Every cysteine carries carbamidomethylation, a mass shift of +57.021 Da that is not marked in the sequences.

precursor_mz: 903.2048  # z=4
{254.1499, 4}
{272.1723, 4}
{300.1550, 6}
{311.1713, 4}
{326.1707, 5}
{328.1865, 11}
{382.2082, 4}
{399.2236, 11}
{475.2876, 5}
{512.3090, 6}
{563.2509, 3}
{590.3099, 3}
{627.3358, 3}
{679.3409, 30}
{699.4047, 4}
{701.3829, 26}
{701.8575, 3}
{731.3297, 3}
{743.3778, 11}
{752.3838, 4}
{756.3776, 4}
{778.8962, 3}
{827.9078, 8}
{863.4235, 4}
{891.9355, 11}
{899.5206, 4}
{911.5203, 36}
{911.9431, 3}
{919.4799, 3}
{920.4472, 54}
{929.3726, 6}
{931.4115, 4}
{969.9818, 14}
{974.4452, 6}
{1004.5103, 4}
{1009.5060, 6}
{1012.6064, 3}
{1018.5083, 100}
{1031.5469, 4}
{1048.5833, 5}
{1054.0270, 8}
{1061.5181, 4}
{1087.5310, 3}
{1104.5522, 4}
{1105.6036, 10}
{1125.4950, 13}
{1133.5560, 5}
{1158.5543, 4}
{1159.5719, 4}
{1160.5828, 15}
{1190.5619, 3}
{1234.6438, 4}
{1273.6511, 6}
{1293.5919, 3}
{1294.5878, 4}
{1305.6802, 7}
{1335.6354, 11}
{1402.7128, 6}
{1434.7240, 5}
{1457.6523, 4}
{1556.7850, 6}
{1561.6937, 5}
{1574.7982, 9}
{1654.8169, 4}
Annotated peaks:
m/z 475.2876: y4
m/z 701.3829: y6
m/z 911.5203: y8
m/z 1048.5833: y9
m/z 1105.6036: y10
m/z 1234.6438: y11
m/z 1305.6802: y12
m/z 1434.7240: y13
m/z 1654.8169: y15
m/z 827.9078: y15++
m/z 863.4235: y16++
m/z 891.9355: y17++
m/z 920.4472: y18++
m/z 969.9818: y19++
m/z 1018.5083: y20++
m/z 679.3409: y20+++
m/z 1054.0270: y21++
m/z 1104.5522: y22++
m/z 328.1865: b3
m/z 399.2236: b4
m/z 512.3090: b5
m/z 627.3358: b6
m/z 756.3776: b7
m/z 1031.5469: b9
m/z 1160.5828: b10
m/z 1402.7128: b12
m/z 701.8575: b12++
m/z 752.3838: b13++
m/z 1574.7982: b14
m/z 911.9431: y18-NH3++
m/z 1009.5060: y20-H2O++
m/z 743.3778: b13-H2O++
m/z 1556.7850: b14-H2O
m/z 778.8962: b14-H2O++
m/z 254.1499: internal PVG
m/z 300.1550: internal LN[Deamidated]A
m/z 311.1713: internal PVGG
m/z 382.2082: internal PVGGA
Top candidate: VLN[Deamidated]ALDEKFELETAPVGGAGYEAEGHPLPENTLK - strong, 95%
Elemental formula: C161H249N39O55; Precursor error: +0.4 ppm; Bonds covered: 23 of 33; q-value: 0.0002; From protein: 3-isopropylmalate dehydrogenase (leuB3, Q0K8H0); Protein's organism: Cupriavidus necator; Order not fixed by the main ion series: V1-N3, K8-F9, L11-E12, G20-Y21, P27-L28, P29-E30, N31-K34

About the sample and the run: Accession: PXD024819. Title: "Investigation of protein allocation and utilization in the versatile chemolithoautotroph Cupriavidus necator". The sample material stems from Cupriavidus necator H16. The digesting enzyme was trypsin. For these measurements the instrument was Q Exactive HF and fragmentation was done by HCD.